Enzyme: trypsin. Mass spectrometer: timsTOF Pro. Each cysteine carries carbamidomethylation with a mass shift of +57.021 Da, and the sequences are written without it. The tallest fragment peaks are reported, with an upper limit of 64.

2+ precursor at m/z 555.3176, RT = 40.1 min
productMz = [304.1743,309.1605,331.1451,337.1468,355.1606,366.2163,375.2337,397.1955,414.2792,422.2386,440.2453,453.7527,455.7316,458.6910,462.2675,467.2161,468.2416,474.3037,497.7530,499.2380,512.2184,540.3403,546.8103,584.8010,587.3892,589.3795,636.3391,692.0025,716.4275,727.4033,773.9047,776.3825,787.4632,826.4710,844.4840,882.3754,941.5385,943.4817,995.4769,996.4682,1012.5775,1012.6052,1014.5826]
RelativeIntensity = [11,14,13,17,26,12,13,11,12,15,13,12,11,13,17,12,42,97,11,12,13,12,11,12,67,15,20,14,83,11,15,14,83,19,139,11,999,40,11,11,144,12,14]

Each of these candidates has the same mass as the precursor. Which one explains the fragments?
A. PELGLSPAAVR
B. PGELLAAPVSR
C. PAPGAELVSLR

(C)

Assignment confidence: 99%
Assignments: {"y_3": 375.2337, "y_4": 474.3037, "y_5": 587.3892, "y_6": 716.4275, "y_7": 787.4632, "y_8": 844.4840, "y_9": 941.5385, "y_10": 1012.5775, "b_7": 636.3391, "y_8-H2O": 826.4710, "y_9-H2O^2": 462.2675, "prec-NH3^2": 546.8103, "internal PGAE": 355.1606, "internal PGAEL": 468.2416}